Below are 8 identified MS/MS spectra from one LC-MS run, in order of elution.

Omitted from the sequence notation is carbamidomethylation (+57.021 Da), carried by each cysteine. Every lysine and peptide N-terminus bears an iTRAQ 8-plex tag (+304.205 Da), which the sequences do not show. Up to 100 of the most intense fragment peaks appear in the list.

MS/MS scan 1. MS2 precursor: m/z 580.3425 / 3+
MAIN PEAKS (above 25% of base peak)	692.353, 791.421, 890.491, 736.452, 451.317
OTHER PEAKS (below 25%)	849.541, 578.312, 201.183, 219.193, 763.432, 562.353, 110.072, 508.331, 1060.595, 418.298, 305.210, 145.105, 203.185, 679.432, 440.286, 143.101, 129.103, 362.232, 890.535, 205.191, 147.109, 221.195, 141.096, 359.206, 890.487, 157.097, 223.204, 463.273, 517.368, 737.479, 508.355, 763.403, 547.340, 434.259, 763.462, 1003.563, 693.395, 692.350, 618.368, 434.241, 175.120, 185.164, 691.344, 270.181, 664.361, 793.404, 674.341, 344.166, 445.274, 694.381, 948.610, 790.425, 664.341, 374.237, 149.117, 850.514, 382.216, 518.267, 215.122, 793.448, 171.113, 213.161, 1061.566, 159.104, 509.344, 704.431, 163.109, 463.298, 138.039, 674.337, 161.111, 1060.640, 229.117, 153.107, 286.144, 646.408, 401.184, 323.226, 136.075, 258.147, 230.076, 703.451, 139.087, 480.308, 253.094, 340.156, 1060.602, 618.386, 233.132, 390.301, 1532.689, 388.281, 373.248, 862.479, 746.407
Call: GTDNVVLGVEK - confident, 99%
Precursor neutral mass: 1738.006 Da
Fragment matches: 129.10 (internal GV-CO), 157.10 (internal GV), 171.11 (internal LG), 185.16 (internal VL-CO), 213.16 (internal VL), 229.12 (internal VE), 230.08 (internal DN), 270.18 (internal VLG), 362.23 (b1), 445.27 (b2-H2O), 451.32 (y1), 463.27 (b2), 562.35 (y2-H2O), 578.31 (b3), 664.36 (a4), 674.34 (b4-H2O), 679.43 (y3), 692.35 (b4), 736.45 (y4), 791.42 (b5), 849.54 (y5), 890.49 (b6), 948.61 (y6), 1003.56 (b7), 1060.60 (b8)

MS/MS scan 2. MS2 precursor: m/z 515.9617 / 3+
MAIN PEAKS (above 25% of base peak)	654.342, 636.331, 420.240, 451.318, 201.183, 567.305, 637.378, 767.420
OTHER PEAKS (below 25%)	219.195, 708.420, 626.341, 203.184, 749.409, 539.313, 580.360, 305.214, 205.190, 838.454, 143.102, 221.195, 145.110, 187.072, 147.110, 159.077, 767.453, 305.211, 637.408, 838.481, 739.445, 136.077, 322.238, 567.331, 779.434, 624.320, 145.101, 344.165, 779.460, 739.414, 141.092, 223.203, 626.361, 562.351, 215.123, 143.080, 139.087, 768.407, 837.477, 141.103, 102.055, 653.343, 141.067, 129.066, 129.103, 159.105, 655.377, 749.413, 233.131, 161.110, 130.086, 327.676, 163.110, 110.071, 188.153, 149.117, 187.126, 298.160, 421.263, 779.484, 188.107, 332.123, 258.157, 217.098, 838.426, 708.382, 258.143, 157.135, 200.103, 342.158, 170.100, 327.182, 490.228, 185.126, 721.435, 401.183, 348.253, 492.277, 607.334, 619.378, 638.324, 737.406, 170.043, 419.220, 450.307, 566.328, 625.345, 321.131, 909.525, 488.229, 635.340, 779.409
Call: DFSIAAGEK - confident, 99%
Precursor neutral mass: 1544.863 Da
Fragment matches: 102.06 (E immonium), 129.07 (internal AG), 143.08 (internal AA), 159.08 (internal GE-CO), 187.07 (internal GE), 200.10 (internal AAG), 305.21 (whole tag), 420.24 (b1), 451.32 (y1), 539.31 (a2), 562.35 (y2-H2O), 567.31 (b2), 580.36 (y2), 619.38 (y3-H2O), 626.34 (a3), 636.33 (b3-H2O), 637.38 (y3), 654.34 (b3), 708.42 (y4), 749.41 (b4-H2O), 767.42 (b4), 779.46 (y5), 838.45 (b5)

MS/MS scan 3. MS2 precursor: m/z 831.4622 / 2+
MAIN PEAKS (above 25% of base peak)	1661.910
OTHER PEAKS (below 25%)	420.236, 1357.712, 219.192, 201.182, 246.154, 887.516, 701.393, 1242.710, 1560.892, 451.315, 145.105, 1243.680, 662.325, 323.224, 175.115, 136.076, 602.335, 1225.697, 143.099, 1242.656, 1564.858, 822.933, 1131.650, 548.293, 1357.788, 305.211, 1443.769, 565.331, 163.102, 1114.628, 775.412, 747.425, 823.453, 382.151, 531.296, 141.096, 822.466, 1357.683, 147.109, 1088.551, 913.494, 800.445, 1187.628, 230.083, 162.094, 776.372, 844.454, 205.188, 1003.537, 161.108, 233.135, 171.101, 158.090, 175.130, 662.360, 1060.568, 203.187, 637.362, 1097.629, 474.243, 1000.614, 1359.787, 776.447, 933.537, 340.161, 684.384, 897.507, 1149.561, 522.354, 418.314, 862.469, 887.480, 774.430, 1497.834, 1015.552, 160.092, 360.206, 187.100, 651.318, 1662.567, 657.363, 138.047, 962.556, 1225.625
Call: DQNISVVAGVEAR - fairly confident, 90%
Precursor neutral mass: 1660.910 Da
Fragment matches: 158.09 (y1-NH3), 246.15 (y2), 305.21 (whole tag), 420.24 (b1), 531.30 (y5), 548.29 (b2), 602.34 (y6), 701.39 (y7), 747.43 (a4), 775.41 (b4), 822.47 (precursor-H2O²⁺), 822.93 (precursor-NH3²⁺), 844.45 (b5-H2O), 862.47 (b5), 887.48 (y9), 1114.63 (y11), 1131.65 (b8), 1242.66 (y12), 1661.91 (precursor)

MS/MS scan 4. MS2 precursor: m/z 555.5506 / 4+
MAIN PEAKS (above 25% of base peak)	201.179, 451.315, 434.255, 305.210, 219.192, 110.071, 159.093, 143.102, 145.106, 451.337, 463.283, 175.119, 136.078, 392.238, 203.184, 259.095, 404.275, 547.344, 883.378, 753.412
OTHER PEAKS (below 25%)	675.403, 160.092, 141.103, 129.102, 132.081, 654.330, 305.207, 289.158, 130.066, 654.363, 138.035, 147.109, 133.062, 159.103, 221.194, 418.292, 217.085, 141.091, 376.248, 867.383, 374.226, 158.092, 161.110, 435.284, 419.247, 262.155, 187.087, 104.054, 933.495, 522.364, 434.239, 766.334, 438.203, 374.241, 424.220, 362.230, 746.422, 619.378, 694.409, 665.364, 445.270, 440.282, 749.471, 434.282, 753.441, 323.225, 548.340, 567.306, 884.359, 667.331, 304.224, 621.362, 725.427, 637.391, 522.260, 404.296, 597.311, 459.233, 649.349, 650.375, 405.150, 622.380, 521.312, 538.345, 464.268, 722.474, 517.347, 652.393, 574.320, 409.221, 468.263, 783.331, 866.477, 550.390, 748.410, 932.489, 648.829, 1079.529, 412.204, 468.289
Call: EIQAGEM[Oxidation]VEFASGVK - fairly confident, 90%
Precursor neutral mass: 2218.173 Da
Fragment matches: 104.05 (M immonium), 305.21 (whole tag), 374.24 (y5-H2O²⁺), 434.26 (b1), 451.32 (y1), 547.34 (b2), 550.39 (y2), 675.40 (b3), 746.42 (b4), 932.49 (b6), 1079.53 (b7)

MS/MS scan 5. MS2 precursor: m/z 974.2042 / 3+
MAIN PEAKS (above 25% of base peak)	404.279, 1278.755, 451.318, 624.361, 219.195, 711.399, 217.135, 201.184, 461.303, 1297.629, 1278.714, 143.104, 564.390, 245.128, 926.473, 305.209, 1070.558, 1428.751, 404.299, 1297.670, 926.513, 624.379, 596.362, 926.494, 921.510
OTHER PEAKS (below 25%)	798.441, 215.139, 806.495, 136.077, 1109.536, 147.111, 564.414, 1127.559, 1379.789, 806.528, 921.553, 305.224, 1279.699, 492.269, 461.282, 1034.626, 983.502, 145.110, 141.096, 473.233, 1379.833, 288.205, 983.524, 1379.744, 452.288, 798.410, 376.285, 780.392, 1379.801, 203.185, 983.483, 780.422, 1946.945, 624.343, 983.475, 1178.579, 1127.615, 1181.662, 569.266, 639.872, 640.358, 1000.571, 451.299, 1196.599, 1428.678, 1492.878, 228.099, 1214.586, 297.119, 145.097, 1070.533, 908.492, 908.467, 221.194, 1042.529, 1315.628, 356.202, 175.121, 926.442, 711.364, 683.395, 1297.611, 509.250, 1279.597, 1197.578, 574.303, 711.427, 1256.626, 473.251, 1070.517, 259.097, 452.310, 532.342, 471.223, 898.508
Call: VGYSSQGSGSTLITPFLDNQLK - confident, 99%
Precursor neutral mass: 2919.591 Da
Fragment matches: 136.08 (Y immonium), 376.29 (a1), 404.28 (b1), 451.32 (y1), 461.30 (b2), 471.22 (internal LDNQ), 596.36 (a3), 624.36 (b3), 639.87 (y8²⁺), 711.40 (b4), 780.42 (b5-H2O), 798.44 (b5), 806.50 (y4), 908.47 (b6-H2O), 926.49 (b6), 983.50 (b7), 1034.63 (y6), 1070.53 (b8), 1109.54 (b9-H2O), 1127.56 (b9), 1181.66 (y7), 1196.60 (b10-H2O), 1197.58 (b10-NH3), 1214.59 (b10), 1278.76 (y8), 1297.63 (b11-H2O), 1315.63 (b11), 1379.79 (y9), 1428.75 (b12), 1492.88 (y10)

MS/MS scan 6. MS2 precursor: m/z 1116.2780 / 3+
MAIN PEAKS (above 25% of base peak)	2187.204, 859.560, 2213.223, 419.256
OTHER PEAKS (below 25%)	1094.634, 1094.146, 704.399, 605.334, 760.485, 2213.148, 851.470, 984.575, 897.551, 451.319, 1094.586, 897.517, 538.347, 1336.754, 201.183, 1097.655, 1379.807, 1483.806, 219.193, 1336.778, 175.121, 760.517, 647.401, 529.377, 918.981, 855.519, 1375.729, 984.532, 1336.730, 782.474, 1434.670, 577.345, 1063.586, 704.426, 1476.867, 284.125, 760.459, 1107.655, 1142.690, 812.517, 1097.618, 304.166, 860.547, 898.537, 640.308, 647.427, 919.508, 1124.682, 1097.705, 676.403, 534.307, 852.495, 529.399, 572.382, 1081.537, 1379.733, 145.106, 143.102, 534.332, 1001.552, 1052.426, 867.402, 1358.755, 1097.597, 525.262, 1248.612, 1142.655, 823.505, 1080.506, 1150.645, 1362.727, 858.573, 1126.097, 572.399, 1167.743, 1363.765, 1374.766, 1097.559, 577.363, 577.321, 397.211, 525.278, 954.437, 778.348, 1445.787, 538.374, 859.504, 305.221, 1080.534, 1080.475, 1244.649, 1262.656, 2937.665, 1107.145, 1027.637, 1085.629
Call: TQILVPADIQDSSASASNFLSPYVSK - fairly confident, 90%
Precursor neutral mass: 3345.812 Da
Fragment matches: 284.13 (internal PAD), 451.32 (y1), 525.26 (internal PADIQ), 538.35 (y2), 647.40 (b3), 760.49 (b4), 782.47 (y4-H2O), 859.56 (b5), 897.55 (y5), 984.58 (y6), 1027.64 (b7), 1097.66 (y7), 1124.68 (b8-H2O), 1142.66 (b8), 1244.65 (y21²⁺), 1358.76 (y9), 1445.79 (y10)

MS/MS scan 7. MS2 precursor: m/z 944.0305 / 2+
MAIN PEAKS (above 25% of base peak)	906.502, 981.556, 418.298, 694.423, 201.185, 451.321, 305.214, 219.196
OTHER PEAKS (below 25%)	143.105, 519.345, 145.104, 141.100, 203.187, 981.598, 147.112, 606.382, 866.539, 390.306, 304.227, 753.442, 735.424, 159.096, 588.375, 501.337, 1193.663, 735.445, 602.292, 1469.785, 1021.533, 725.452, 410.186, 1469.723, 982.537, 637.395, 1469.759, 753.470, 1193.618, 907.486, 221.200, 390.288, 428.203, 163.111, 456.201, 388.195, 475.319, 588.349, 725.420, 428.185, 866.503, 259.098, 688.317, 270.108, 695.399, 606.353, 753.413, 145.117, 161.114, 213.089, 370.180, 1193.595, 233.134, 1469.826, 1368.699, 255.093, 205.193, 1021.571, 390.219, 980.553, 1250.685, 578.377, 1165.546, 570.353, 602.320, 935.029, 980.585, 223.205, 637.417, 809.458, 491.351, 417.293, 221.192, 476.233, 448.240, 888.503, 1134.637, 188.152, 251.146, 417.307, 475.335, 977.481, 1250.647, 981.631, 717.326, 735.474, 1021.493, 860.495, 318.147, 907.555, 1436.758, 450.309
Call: ITSFLDPDGWK - confident, 99%
Precursor neutral mass: 1886.046 Da
Fragment matches: 213.09 (internal DP), 270.11 (internal PDG), 305.21 (whole tag), 390.31 (a1), 418.30 (b1), 451.32 (y1), 491.35 (a2), 501.34 (b2-H2O), 519.35 (b2), 578.38 (a3), 588.38 (b3-H2O), 606.38 (b3), 637.40 (y2), 694.42 (y3), 725.45 (a4), 735.42 (b4-H2O), 753.44 (b4), 809.46 (y4), 866.54 (b5), 888.50 (y5-H2O), 906.50 (y5), 935.03 (precursor-H2O²⁺), 981.56 (b6), 1021.53 (y6), 1193.62 (b8), 1250.65 (b9), 1368.70 (y9), 1436.76 (b10), 1469.76 (y10)

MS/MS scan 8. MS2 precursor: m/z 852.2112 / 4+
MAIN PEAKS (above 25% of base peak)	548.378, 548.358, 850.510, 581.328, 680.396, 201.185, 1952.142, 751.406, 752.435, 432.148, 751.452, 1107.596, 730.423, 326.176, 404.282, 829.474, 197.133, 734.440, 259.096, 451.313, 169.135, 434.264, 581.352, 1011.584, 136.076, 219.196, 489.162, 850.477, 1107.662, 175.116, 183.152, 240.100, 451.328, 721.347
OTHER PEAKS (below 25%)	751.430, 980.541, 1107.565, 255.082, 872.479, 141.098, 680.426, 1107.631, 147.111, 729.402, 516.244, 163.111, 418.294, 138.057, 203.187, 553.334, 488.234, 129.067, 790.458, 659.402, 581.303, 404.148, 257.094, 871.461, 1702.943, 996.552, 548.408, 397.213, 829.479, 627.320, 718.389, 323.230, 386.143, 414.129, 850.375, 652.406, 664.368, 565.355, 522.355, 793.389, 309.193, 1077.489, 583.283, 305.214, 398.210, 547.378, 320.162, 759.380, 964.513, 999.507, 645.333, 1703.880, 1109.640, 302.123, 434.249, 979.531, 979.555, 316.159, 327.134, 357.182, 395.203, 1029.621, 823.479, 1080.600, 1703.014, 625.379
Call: EFVAVEQPVEAFTNILFSSGTTGEPK - fairly confident, 90%
Precursor neutral mass: 3404.816 Da
Fragment matches: 305.21 (whole tag), 320.16 (internal AFT), 397.21 (internal PVEA), 434.25 (b1), 451.31 (y1), 548.38 (y2), 553.33 (a2), 581.33 (b2), 652.41 (a3), 659.40 (y3-H2O), 680.40 (b3), 734.44 (y4), 751.43 (b4), 850.51 (b5), 979.53 (b6), 1080.60 (y8), 1107.60 (b7)

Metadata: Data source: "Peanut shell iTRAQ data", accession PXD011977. Sample species: Arachis hypogaea. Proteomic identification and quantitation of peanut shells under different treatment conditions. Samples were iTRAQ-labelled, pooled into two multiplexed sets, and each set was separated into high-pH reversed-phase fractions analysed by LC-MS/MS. Experimental condition: run type: fraction series; material: shell; extract: high-pH reversed-phase peptide fraction; itraq channels: mixed treatment conditions. The sample was digested using trypsin. Instrument | TripleTOF 5600.